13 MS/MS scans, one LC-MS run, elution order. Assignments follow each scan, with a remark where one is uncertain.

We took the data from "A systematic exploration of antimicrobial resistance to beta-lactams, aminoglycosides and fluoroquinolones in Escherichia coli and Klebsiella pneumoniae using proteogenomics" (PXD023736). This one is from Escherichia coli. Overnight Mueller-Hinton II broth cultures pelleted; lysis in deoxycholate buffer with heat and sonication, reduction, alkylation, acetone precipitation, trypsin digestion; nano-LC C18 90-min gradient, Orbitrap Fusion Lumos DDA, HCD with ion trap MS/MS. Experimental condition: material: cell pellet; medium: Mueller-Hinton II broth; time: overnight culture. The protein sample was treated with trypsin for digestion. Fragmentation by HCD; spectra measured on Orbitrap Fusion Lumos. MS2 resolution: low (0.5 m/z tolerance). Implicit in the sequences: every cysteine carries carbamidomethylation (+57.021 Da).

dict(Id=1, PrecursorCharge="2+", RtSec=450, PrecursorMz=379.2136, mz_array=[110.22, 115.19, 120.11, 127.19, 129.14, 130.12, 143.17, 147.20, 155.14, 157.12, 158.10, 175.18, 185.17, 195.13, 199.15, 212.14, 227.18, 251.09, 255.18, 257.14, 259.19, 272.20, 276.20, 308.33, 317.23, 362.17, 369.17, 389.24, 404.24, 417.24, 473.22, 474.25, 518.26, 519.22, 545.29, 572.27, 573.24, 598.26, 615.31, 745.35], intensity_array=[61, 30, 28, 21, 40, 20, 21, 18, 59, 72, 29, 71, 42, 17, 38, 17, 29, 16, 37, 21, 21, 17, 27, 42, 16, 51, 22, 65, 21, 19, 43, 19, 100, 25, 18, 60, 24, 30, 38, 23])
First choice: unidentified

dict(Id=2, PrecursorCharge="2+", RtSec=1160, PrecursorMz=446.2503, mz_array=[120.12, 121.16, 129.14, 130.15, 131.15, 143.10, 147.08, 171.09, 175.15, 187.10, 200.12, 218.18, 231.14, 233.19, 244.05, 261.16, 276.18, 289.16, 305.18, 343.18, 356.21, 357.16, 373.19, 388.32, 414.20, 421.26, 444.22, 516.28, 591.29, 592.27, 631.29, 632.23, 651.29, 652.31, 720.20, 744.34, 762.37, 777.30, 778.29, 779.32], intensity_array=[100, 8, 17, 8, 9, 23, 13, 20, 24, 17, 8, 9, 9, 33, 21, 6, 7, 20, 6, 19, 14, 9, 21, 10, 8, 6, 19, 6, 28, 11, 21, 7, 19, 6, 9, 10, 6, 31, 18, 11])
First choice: FLDQVAAK (98%)
Error: -0.1 ppm; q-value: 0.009; Protein: Lysine--tRNA ligase (lysS, Q8XD57)
Fragment assignments: y1 at 147.08 | y2 at 218.18 | y3 at 289.16 | y4 at 388.32 | y5 at 516.28 | y6 at 631.29 | y7 at 744.34 | b2 at 261.16 | y1-H2O at 129.14 | y2-H2O at 200.12 | a2 at 233.19 | y6 13C at 632.23

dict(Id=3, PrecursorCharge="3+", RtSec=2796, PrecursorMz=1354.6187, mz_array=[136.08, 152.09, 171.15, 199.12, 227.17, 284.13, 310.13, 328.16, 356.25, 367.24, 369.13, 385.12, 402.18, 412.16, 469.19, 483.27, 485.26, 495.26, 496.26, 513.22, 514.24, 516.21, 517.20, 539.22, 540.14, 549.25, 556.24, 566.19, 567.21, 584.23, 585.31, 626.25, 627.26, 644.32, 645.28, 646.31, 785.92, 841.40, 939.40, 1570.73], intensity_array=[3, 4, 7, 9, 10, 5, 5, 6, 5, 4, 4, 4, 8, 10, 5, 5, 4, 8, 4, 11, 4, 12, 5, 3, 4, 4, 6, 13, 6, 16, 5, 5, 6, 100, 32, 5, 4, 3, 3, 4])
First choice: TPEGQAPEEIIM(+15.99)DQHEEIEAVEPEASAEQVDPRDEK (60%)
Fragment assignments: y5 at 644.32 | y14 at 1570.73 | y14^2 at 785.92 | b2 at 199.12 | b3 at 328.16 | b4 at 385.12 | b5 at 513.22 | b6 at 584.23 | b9 at 939.40 | y5-H2O at 626.25 | y5-NH3 at 627.26 | y7-NH3 at 841.40 | b3-H2O at 310.13 | b4-H2O at 367.24 | b5-H2O at 495.26 | b6-H2O at 566.19 | a2 at 171.15 | a5 at 485.26 | a6 at 556.24 | b5 13C at 514.24 | b6 13C at 585.31 | y5 13C at 645.28

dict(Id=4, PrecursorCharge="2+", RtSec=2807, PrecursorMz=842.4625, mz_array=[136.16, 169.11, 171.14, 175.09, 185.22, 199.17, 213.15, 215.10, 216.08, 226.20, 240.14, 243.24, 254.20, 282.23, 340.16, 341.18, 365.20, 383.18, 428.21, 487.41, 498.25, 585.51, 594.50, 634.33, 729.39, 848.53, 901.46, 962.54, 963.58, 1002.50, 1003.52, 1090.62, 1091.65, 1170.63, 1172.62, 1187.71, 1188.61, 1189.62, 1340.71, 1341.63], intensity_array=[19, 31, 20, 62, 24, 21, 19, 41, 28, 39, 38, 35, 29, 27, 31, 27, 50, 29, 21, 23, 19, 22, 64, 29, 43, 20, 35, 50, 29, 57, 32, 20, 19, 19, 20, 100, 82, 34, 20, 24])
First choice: ELTPAAVTGTLTTPVGR (70%)
Fragment assignments: y1 at 175.09 | y4 at 428.21 | y9 at 901.46 | y10 at 1002.50 | y12 at 1172.62 | y14 at 1340.71 | b2 at 243.24 | a2 at 215.10 | y10 13C at 1003.52

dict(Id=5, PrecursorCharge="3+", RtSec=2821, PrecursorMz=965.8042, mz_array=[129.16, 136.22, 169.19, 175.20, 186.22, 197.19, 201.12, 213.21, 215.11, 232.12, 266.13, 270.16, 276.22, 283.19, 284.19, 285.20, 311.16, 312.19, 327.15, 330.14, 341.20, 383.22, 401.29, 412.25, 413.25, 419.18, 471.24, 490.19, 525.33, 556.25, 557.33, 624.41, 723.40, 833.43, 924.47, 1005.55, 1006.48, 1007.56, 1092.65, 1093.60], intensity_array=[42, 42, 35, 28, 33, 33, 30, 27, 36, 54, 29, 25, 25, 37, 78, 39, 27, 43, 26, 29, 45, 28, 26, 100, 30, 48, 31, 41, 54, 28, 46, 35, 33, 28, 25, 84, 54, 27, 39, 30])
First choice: no reliable match

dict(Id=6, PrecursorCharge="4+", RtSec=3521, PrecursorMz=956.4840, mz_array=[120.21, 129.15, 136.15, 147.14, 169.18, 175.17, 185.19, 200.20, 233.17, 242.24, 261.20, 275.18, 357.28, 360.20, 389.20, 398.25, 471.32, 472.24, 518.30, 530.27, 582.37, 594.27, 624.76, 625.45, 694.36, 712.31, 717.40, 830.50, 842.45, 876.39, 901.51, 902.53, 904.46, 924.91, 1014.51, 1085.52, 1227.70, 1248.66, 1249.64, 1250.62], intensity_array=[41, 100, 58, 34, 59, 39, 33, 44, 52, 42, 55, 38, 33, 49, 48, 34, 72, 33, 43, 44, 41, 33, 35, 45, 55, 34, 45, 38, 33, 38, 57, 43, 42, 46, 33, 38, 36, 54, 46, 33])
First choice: KTSSLSILAIAGVEPYQEKPGEEYM(+15.99)NEAQLAHFR (90%)
Error: +3.5 ppm; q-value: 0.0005; Protein: RNA polymerase-binding transcription factor DksA (dksA, P0ABS3)
Fragment assignments: y1 at 175.17 | y4 at 530.27 | y7 at 842.45 | b7 at 717.40 | b8 at 830.50 | b9 at 901.51 | b10 at 1014.51 | immonium F at 120.21 | immonium Y at 136.15

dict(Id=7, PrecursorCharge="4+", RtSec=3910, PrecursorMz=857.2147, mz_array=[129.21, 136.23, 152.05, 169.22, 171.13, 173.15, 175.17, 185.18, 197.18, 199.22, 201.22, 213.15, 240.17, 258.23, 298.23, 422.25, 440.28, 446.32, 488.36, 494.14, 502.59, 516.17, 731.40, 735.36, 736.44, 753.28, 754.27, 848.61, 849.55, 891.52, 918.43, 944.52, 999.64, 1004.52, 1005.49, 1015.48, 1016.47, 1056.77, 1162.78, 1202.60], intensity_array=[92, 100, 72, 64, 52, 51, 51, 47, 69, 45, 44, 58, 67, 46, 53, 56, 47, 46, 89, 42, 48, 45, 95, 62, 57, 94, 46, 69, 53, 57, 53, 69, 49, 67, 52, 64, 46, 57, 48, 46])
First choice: unidentified

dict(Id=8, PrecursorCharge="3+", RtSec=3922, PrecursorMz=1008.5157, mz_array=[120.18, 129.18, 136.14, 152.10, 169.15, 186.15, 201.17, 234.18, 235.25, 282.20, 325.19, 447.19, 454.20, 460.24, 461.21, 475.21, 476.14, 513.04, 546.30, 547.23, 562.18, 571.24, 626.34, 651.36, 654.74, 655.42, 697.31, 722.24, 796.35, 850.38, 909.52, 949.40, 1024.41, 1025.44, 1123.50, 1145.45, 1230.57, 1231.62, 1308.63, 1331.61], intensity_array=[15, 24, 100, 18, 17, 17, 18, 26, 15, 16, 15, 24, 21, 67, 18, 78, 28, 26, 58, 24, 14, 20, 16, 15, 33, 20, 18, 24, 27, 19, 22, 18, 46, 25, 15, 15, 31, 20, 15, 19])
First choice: no confident match

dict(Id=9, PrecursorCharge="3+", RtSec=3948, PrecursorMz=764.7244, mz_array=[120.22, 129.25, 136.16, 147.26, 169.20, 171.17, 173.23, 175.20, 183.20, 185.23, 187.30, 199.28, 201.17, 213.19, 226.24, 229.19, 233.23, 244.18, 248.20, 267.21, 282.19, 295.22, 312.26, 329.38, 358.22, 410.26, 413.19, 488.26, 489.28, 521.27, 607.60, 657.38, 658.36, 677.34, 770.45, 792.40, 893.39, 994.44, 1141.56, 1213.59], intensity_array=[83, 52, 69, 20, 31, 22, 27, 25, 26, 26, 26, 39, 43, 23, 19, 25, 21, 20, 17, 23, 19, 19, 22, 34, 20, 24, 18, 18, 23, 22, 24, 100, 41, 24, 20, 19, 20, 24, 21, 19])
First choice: FPESWDSQSSKRVTPTLQAK (65%)
Fragment assignments: y1 at 147.26 | y6 at 657.38 | y6^2 at 329.38 | y10 at 1141.56 | y11^3 at 410.26 | b8^2 at 489.28 | y1-H2O at 129.25 | y2-NH3 at 201.17 | immonium F at 120.22

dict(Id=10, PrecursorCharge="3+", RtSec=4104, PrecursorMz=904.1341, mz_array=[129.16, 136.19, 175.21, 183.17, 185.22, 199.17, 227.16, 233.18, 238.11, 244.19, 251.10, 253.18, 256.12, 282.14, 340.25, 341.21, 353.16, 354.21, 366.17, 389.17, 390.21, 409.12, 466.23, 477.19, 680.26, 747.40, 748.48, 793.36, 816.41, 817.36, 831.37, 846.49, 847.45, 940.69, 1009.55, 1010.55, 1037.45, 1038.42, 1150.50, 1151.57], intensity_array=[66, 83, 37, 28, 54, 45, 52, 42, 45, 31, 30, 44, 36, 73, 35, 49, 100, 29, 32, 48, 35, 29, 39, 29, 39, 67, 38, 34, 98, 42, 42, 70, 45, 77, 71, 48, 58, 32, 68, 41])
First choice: (-17.03)-QVAAILHDPEASENDKYVALQFLR (90%)
Error: +1.6 ppm; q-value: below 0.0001; Protein: Fumarate hydratase class I, anaerobic (fumB, P14407)
Fragment assignments: y1 at 175.21 | y6 at 747.40 | y7 at 846.49 | y8 at 1009.55 | y16^2 at 940.69 | b3 at 282.14 | b4 at 353.16 | b5 at 466.23 | b8 at 831.37 | a2 at 183.17 | immonium Y at 136.19 | b4 13C at 354.21 | y7 13C at 847.45 | y8 13C at 1010.55

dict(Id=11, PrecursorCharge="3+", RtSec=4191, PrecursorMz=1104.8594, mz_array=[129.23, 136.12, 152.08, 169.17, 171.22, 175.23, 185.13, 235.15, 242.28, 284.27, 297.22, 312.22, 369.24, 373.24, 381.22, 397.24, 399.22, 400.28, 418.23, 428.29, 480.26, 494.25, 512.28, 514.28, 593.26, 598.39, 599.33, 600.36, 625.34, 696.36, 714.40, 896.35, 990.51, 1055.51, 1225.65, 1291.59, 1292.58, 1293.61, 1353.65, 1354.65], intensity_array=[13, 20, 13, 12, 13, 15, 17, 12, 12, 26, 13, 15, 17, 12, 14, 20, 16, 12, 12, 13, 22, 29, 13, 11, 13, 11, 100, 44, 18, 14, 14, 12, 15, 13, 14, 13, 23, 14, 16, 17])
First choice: PCAWPCGFSVM(+15.99)WPPCRVRAVPCLHLSR (30%); or GHWLGQVIYSGCAQENTGVPGNIM(+15.99)GHTTRR (10%)
Fragment assignments for the leading candidate: y1 at 175.23 | y4 at 512.28 | y5 at 625.34 | y4-H2O at 494.25 | b11-H2O at 1291.59

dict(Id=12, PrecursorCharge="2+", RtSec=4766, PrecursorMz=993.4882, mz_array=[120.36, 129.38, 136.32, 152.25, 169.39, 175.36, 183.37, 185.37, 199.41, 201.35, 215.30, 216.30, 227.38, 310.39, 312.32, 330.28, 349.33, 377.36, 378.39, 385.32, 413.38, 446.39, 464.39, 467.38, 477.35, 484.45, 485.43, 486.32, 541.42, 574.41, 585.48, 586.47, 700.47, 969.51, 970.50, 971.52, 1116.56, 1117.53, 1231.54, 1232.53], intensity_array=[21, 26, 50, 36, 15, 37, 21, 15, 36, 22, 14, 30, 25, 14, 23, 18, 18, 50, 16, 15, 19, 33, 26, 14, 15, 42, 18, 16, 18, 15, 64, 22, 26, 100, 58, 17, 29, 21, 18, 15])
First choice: no reliable match

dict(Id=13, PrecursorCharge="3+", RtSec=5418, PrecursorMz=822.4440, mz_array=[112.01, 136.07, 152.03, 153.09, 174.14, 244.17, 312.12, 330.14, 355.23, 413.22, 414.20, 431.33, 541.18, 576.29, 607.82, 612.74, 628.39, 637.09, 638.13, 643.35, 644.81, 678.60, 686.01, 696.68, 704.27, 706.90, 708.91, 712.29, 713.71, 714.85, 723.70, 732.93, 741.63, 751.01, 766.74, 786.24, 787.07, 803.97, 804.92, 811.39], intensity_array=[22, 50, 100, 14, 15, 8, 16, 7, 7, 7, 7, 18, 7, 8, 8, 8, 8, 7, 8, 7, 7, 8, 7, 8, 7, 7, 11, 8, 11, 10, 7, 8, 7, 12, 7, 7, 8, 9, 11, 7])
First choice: unidentified